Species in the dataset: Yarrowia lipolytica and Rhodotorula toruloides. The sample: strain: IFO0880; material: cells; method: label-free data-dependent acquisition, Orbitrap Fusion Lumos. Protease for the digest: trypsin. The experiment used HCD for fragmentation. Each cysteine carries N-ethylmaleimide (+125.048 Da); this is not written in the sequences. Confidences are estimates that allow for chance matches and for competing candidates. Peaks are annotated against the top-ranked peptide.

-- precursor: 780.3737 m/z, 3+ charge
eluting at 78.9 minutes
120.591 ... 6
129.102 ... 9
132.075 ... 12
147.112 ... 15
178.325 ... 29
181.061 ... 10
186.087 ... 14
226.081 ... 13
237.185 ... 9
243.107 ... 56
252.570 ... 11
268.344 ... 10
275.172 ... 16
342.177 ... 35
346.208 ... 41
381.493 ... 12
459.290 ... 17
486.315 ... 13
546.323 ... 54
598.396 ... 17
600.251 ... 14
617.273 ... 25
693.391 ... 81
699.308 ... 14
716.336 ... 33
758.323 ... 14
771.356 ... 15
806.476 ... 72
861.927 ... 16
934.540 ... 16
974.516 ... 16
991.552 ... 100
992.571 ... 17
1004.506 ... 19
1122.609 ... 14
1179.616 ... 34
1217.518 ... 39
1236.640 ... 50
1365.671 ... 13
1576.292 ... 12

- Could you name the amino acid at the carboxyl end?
  K = lysine.

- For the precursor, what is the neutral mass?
  By the relation M = (m/z − 1.00728) × 3, M is 2338.099 Da.

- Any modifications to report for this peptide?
  None.

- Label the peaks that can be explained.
  147.112 is y1 +K; 275.172 is y2 +Q; 346.208 is y3 +A; 459.290 is y4 +L; 546.323 is y5 +S; 693.391 is y6 +F; 806.476 is y7 +L; 934.540 is y8 +Q; 991.552 is y9 +G; 1122.609 is y10 +M; 1179.616 is y11 +G; 1236.640 is y12 +G; 1365.671 is y13 +E; 861.927 is y18^2; 243.107 is b2 +NQ; 342.177 is b3 +V; 617.273 is b6 +SGM; 716.336 is b7 +V; 1217.518 is b14; 129.102 is y1-H2O; 974.516 is y9-NH3; 226.081 is b2-NH3; 600.251 is b6-NH3; 699.308 is b7-NH3; 186.087 is GQ internal

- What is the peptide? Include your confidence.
  NQVSGMVGGGSEGGMGQLFSLAQK (secure, 99%)

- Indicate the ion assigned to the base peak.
  The annotation at m/z 991.552 is y9, which stands for the last 9 residues (GQLFSLAQK), charge 1+.

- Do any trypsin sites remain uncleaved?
  None.